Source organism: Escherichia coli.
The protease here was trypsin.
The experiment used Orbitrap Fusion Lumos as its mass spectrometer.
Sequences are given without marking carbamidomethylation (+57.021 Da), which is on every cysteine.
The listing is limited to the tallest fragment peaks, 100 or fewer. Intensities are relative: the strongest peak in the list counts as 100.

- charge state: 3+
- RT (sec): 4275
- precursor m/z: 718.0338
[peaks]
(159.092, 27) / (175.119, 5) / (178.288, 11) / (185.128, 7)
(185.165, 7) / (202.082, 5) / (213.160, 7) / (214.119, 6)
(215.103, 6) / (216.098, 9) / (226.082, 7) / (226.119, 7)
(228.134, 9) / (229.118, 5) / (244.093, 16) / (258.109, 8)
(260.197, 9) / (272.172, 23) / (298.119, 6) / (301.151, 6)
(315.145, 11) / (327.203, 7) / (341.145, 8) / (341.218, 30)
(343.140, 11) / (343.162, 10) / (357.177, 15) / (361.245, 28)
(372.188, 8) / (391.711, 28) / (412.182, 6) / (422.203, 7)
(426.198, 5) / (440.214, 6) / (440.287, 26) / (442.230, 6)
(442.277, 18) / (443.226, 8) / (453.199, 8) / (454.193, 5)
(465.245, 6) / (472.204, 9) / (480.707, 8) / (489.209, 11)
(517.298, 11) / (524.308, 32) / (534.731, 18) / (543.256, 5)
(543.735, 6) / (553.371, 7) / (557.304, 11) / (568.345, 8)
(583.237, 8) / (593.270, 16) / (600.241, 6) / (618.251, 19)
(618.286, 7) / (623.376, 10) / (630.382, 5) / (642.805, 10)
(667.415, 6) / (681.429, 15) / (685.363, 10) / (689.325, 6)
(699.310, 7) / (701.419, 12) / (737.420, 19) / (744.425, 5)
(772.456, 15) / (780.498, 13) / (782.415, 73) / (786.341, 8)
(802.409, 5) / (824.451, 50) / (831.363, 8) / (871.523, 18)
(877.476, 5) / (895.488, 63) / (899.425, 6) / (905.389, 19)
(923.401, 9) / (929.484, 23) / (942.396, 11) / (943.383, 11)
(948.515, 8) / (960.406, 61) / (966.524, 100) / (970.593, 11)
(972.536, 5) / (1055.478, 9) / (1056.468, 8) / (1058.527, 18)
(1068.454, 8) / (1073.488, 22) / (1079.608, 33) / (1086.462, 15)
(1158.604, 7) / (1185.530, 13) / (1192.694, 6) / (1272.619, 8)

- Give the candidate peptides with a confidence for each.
  SSWQEVNELIAASNVYTIK - 99%

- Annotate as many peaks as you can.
  159.09,immonium W
185.13,int(IA)
202.08,int(SN)
214.12,int(VN)
216.10,int(NE-CO)
226.08,int(NE-H2O)
229.12,int(EV)
244.09,int(NE)
258.11,int(QE)
260.20,y2
301.15,int(SNV)
315.15,int(WQ)
343.14,b3-H2O
343.16,int(EVN)
357.18,int(QEV)
361.25,y3
372.19,int(ASNV)
472.20,int(EVNE)
489.21,b4
524.31,y4
543.26,int(WQEV)
600.24,b5-H2O
618.25,b5
623.38,y5
699.31,b6-H2O
737.42,y6
824.45,y7
831.36,b7
877.48,y8-H2O
895.49,y8
942.40,b8-H2O
943.38,b8-NH3
948.52,y9-H2O
960.41,b8
966.52,y9
1055.48,b9-H2O
1056.47,b9-NH3
1073.49,b9
1079.61,y10
1192.69,y11

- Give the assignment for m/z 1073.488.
  The ion b9 gives the peak at m/z 1073.488; it corresponds to the first 9 residues (SSWQEVNEL), charge 1+.

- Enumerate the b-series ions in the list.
  b4, b5, b7, b8 and b9.

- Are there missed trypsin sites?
  Missed sites: 0.

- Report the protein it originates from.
  Respiratory nitrate reductase 1 alpha chain (narG, P09152), residues 161 to 179.